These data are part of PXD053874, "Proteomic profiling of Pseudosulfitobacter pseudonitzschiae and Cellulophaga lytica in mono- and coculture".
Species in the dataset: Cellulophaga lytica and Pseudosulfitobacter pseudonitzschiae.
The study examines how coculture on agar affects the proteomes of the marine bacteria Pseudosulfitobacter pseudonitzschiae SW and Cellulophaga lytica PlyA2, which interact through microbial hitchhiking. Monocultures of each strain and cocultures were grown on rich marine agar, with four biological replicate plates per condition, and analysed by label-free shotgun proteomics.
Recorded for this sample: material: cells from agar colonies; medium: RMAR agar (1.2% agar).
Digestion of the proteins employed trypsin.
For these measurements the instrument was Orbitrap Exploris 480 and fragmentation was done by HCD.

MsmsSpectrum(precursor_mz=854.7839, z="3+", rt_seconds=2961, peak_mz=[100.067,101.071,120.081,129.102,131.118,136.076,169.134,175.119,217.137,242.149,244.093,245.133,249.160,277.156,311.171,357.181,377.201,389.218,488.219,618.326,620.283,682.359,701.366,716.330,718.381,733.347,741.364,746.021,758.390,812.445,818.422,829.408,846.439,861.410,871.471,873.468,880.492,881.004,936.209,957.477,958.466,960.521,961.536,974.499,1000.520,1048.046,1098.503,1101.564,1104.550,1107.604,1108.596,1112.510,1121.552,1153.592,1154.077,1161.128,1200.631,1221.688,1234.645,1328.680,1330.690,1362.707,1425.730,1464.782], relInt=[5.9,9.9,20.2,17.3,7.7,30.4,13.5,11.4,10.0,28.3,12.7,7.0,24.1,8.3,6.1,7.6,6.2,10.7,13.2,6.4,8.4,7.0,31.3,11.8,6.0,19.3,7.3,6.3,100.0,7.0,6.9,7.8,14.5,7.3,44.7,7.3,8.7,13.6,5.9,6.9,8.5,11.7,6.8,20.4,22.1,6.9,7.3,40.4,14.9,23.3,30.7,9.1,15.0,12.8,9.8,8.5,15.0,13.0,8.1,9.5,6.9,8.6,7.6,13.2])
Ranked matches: {"IYENNVLQFLQVTELGGNNQLR": 0.99}
Calculated mass: 2561.3238 Da; Mass error: +2.4 ppm; Share of listed intensity explained: 61%; Backbone bonds with an ion: 13 of 21
Fragment ions:
* 101.071 = immonium Q
* 120.081 = immonium F
* 136.076 = immonium Y
* 175.119 = y1
* 242.149 = LQ internal
* 244.093 = EN internal
* 249.160 = a2
* 277.156 = b2
* 389.218 = LQF internal
* 701.366 = y6
* 716.330 = b6-NH3
* 733.347 = b6
* 741.364 = y7-NH3
* 758.390 = y7
* 829.408 = b7-NH3
* 846.439 = b7
* 871.471 = y8
* 957.477 = b8-NH3
* 974.499 = b8
* 1000.520 = y9
* 1101.564 = y10
* 1104.550 = b9-NH3
* 1121.552 = b9
* 1200.631 = y11
* 1234.645 = b10
* 1328.680 = y12
* 1362.707 = b11